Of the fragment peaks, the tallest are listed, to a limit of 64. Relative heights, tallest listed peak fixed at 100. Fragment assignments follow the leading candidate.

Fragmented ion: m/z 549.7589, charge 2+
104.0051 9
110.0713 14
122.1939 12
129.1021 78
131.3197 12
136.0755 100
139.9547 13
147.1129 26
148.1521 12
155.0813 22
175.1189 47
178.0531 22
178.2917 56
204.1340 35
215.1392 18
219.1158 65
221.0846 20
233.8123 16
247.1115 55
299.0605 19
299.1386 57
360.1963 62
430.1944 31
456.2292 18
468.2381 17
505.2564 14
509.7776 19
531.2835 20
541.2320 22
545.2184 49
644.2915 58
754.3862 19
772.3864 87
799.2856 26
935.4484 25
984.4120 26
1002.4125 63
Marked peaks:
147.1129,y1 +K
204.1340,y2 +G
430.1944,y4 +EN(-17.03)
545.2184,y5 +D
644.2915,y6 +V
772.3864,y7 +K
935.4484,y8 +Y
129.1021,y1-H2O
299.1386,a2
136.0755,imm. Y
Putative IDs:
1) YYKVDEN(-17.03)GK	moderate

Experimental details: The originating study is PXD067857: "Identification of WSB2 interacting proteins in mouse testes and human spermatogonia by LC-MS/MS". Species listed for the study: Homo sapiens and Mus musculus. The sample: material: testis lysate; treatment: control IgG pull-down. Digestion was done with trypsin. The instrument was Orbitrap Fusion Lumos. Peaks come from MaxQuant's processed lists, in which most multiply charged fragments are given as 1+.